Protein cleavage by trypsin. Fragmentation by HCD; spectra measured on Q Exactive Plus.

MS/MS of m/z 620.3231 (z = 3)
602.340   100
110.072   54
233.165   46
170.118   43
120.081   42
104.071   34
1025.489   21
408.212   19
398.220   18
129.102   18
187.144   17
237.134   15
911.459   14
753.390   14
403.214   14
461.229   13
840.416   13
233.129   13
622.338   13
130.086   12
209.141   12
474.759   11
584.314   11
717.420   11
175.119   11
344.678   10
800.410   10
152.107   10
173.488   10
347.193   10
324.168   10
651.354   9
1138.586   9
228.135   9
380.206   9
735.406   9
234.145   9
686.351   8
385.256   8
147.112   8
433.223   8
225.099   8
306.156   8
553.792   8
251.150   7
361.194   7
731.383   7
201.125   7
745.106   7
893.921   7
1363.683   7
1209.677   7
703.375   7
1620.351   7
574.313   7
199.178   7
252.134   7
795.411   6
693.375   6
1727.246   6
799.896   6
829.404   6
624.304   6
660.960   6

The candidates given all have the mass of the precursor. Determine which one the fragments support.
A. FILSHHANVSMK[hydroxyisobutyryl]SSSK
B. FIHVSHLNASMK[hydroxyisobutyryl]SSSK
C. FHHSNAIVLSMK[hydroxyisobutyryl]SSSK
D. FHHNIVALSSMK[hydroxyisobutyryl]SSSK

B, peptide FIHVSHLNASMK[hydroxyisobutyryl]SSSK.

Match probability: 0.90
Ions assigned: 147.112 y1, 234.145 y2, 408.212 y4, 622.338 y5, 753.390 y6, 840.416 y7, 911.459 y8, 1025.489 y9, 1138.586 y10, 731.383 y13²⁺, 799.896 y14²⁺, 398.220 b3, 584.314 b5, 361.194 b6²⁺, 474.759 b8²⁺, 553.792 b10²⁺, 129.102 y1-H2O, 130.086 y1-NH3, 380.206 b3-H2O, 703.375 b6-H2O, 233.165 a2, 209.141 int(HV-CO), 225.099 int(SH), 228.135 int(LN), 237.134 int(HV), 251.150 int(IH), 306.156 int(HVS-H2O), 324.168 int(HVS), 461.229 int(HVSH), 110.072 imm. H, 120.081 imm. F